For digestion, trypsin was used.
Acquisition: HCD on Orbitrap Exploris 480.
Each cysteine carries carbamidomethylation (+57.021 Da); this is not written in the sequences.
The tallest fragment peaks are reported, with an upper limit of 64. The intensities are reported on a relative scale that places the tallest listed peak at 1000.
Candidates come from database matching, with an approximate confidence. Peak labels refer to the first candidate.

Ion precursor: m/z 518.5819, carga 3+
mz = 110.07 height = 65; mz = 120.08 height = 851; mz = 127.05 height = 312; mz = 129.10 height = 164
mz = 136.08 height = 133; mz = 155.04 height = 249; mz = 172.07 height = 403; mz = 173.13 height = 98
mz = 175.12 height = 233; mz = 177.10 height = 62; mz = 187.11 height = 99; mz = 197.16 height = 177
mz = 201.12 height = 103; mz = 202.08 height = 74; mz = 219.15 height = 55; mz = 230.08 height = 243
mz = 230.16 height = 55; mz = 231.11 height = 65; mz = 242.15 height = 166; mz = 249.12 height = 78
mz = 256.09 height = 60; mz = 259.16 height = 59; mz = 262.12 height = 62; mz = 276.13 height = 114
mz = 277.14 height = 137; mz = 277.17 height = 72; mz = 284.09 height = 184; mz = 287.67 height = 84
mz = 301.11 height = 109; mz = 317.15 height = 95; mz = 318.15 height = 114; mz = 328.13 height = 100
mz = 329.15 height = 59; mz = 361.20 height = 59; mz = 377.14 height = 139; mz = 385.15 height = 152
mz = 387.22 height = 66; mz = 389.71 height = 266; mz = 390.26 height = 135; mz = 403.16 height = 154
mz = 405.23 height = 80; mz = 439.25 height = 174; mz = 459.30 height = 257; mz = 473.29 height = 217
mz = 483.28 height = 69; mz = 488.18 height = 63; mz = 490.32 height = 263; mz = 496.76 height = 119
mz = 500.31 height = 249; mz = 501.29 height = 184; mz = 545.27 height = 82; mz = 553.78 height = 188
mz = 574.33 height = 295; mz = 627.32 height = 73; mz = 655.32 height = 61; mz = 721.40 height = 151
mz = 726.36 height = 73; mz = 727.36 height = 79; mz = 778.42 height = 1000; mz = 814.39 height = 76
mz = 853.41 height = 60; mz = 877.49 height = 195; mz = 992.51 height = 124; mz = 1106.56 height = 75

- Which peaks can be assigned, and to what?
  120.08 imm(F), 155.04 b2-NH3, 172.07 b2, 175.12 y1, 202.08 internal ND-CO, 230.08 internal ND, 230.16 y4++, 262.12 internal FN, 284.09 b3-NH3, 287.67 y5++, 301.11 b3, 329.15 internal NDV, 361.20 y6++, 377.14 internal FND, 389.71 y7++, 439.25 y8++, 459.30 y4, 496.76 y9++, 545.27 y10-NH3++, 553.78 y10++, 574.33 y5, 627.32 y11++, 721.40 y6, 778.42 y7, 877.49 y8, 992.51 y9, 1106.56 y10

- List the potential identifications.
  GNEFNDVGFDGVKR [confident, 99%]

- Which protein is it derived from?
  (rape) hypothetical protein (DARMORV10_C06P13640.1, A0A816Q6K0, Brassica napus), residues 618 to 631; the same sequence is also encoded elsewhere (other genes: 2).

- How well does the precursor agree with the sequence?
  Calculation gives m/z 518.5829, hence an error of -2.0 ppm.

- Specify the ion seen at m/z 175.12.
  The signal at m/z 175.12 corresponds to y1, namely the last residue (R), charge 1+.

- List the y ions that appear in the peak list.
  y1, y4, y5, y6, y7, y8, y9, y10 and y11.